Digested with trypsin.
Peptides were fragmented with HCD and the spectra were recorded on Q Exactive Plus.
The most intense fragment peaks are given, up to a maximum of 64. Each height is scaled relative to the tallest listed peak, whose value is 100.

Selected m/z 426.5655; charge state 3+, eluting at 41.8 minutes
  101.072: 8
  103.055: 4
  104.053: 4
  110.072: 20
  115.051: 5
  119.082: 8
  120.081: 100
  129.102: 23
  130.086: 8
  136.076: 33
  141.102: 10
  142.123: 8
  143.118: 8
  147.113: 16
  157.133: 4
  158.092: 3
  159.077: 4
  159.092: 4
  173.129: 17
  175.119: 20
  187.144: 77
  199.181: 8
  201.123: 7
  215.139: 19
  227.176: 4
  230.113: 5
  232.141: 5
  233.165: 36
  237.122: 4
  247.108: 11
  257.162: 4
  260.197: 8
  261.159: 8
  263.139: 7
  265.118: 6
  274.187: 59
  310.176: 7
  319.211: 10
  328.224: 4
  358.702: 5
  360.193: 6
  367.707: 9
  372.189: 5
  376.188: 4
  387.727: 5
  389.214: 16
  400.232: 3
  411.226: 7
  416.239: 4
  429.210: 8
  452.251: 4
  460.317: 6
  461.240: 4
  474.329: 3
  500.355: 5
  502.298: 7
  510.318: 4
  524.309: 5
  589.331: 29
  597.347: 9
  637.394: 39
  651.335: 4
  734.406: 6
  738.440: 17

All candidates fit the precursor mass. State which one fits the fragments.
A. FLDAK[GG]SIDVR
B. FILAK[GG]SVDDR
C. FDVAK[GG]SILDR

Candidate A: FLDAK[GG]SIDVR. Ion matches (b and y): 8 for A, 3 for B and 1 for C.

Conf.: 99%
Assignments:
immonium F: 120.08
y_2+: 274.19
a_2+: 233.17
y_5+: 589.33
y_1+: 175.12
y_3+: 389.21
b_2+: 261.16
b_4-H2O+: 429.21
y_4+: 502.30
y_3-NH3+: 372.19
b_3+: 376.19
y_6++: 416.24
y_2-NH3+: 257.16
y_1-NH3+: 158.09